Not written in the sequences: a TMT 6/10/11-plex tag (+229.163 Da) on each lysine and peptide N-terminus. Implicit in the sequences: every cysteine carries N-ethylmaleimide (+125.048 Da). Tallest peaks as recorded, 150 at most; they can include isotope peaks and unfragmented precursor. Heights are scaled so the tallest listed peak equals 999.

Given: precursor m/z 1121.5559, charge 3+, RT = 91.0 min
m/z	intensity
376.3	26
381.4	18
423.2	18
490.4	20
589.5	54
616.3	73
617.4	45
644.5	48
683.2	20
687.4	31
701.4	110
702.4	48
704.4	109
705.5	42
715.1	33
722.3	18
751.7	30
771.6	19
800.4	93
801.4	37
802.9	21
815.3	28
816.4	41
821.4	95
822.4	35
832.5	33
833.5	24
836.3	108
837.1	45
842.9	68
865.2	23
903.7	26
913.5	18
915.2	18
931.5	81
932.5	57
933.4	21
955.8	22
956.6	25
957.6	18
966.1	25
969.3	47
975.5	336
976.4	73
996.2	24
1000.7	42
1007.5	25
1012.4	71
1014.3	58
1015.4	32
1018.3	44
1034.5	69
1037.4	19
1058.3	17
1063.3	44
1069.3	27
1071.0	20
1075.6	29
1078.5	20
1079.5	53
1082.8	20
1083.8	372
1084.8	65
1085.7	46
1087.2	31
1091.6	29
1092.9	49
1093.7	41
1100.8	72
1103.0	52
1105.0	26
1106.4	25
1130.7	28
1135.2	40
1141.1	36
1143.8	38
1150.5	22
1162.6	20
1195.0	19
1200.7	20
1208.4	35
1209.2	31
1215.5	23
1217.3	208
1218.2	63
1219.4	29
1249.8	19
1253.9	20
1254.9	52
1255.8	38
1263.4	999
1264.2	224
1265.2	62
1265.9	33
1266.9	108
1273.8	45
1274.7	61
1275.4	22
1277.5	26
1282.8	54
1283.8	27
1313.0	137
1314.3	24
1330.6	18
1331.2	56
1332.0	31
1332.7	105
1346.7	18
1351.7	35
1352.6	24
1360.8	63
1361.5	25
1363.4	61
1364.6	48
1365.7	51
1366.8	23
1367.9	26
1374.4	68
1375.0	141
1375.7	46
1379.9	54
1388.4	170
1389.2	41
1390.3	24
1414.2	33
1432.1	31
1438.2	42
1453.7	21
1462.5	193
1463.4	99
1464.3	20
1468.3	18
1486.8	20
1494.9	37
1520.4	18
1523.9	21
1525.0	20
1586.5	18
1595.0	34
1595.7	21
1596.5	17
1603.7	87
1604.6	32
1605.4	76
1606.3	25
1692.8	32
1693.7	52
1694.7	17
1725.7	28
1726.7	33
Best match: SIADAEDRCILEGNNCTFVQDVNK [99%]
Elemental formula: C137[13C]8H230N36[15N]2O49S2
Monoisotopic mass: 3361.6324 Da
Precursor error: +4.0 ppm
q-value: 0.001
Source protein: Poly(A) RNA polymerase, mitochondrial (Mtpap, Q9D0D3)
Neutral mass: 3361.646 Da
Residues whose order the peaks leave open: S1-D4, A5-E6, D7-E12, G13-V19
Peaks accounted for: 376.3: y1 +K | 490.4: y2 +N | 589.5: y3 +V | 704.4: y4 +D | 832.5: y5 +Q | 1692.8: y12 | 616.3: b4 | 816.4: b6 +AE | 836.3: b12++ | 1083.8: b16-H2O++ | 931.5: y6 or b7 | 705.5: y4 iso1

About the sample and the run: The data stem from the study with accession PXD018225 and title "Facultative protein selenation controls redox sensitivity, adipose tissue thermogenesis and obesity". Sample from Mus musculus. Digestion protease: trypsin. Fragmentation by CID; spectra measured on LTQ Orbitrap Velos. Low-resolution MS/MS; allow 0.5 m/z on fragment masses.